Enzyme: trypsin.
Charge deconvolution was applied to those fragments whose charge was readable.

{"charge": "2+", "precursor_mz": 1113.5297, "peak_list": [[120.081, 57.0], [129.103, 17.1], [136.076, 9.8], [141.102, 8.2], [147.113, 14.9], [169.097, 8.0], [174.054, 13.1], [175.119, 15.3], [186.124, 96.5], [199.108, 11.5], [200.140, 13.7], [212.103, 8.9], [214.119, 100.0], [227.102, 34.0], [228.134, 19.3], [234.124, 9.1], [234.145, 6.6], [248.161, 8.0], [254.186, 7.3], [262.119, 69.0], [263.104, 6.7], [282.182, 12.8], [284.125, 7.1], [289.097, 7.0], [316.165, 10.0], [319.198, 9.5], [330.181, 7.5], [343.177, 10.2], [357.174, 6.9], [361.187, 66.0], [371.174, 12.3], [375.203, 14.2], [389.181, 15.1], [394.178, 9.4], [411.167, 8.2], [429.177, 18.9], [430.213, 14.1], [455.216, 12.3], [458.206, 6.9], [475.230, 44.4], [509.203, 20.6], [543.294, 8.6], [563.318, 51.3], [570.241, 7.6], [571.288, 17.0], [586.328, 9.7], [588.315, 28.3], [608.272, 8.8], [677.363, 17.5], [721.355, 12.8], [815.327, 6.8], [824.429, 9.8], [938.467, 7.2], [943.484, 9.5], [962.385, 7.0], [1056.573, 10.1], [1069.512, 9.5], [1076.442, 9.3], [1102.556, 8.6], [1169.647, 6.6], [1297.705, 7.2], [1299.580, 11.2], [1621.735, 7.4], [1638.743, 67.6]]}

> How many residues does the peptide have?
It has 19 residues.

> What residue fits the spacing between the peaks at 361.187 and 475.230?
gap=114.043; residue=asparagine (N); residue mass=114.043

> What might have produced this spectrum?
  NVFNIPEIDDMNFNPFATK, probability 99%

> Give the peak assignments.
214.119 (b2), 186.124 (a2), 262.119 (int(FN)), 1638.743 (y14), 361.187 (b3), 120.081 (immonium F), 563.318 (y5), 475.230 (b4), 227.102 (int(PE)), 588.315 (b5), 228.134 (int(NI)), 677.363 (y6), 129.103 (y1-H2O), 571.288 (b5-NH3), 147.113 (y1), 375.203 (int(FNI)), 200.140 (int(NI-CO)), 455.216 (int(PEID)), 199.108 (int(PE-CO)), 1299.580 (y11), 343.177 (b3-H2O), 316.165 (int(PFA)), 824.429 (y7), 319.198 (y3), 1069.512 (y9), 234.124 (int(FN-CO)), 212.103 (int(NP)), 248.161 (y2), 570.241 (int(PEIDD)), 1621.735 (y14-NH3), 938.467 (y8), 458.206 (b4-NH3)

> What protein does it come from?
Uncharacterized protein LOC118275337 (LOC118275337, A0A9R0DDE1, Spodoptera frugiperda), residues 1310 to 1328 (shared; other genes: 1).

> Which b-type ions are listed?
b2, b3, b4 and b5.

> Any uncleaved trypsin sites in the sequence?
No missed sites.